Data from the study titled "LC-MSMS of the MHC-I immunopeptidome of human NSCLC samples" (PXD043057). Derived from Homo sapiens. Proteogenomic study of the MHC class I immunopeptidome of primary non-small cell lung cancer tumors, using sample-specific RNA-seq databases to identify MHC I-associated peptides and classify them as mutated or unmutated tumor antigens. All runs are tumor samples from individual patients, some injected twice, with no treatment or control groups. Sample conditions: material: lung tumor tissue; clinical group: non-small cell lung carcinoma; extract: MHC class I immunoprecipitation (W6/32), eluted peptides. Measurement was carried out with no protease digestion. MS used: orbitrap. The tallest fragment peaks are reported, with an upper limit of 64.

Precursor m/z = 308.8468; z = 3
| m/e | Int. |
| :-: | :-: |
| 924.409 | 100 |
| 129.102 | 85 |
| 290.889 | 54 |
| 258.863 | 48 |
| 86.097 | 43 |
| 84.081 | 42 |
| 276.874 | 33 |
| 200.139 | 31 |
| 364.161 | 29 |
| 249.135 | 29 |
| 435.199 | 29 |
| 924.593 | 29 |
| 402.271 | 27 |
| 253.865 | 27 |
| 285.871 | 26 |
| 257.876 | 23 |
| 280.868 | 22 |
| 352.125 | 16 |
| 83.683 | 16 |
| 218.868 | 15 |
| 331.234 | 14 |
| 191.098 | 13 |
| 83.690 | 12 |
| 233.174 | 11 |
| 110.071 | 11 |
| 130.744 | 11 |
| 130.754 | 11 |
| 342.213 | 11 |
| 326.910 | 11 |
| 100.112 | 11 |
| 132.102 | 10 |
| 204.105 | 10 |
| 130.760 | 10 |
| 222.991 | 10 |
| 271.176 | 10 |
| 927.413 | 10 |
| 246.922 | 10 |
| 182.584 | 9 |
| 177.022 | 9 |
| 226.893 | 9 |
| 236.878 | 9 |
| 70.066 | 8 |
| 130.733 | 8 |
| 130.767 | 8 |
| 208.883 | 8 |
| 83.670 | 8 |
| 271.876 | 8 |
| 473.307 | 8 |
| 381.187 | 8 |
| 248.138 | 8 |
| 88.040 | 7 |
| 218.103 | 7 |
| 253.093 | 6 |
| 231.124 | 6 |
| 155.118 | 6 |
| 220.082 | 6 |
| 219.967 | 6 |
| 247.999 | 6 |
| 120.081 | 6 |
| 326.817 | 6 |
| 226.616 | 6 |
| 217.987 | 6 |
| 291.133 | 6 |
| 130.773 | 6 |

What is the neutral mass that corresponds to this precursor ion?
923.519 Da [(m/z − 1.00728) × 3].

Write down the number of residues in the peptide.
Length: 9 residues.

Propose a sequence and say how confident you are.
KHDAAAKAL (0.99)

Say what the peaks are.
132.102 is y1, 331.234 is y3, 402.271 is y4, 473.307 is y5, 381.187 is b3, 191.098 is b3++, 226.616 is b4++, 249.135 is b2-NH3, 364.161 is b3-NH3, 182.584 is b3-NH3++, 435.199 is b4-NH3, 218.103 is b4-NH3++, 271.176 is int(AAK), 342.213 is int(AAAK), 84.081 is imm. K-NH3, 86.097 is imm. L/I, 88.040 is imm. D, 110.071 is imm. H

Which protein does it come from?
Double-stranded RNA-binding protein Staufen homolog 1 (STAU1, O95793), residues 149 to 157.

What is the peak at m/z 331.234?
Identity of m/z 331.234: y3 - the last 3 residues (KAL), charge 1+.

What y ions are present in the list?
y1, y3, y4 and y5.

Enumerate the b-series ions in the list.
b3 and b4.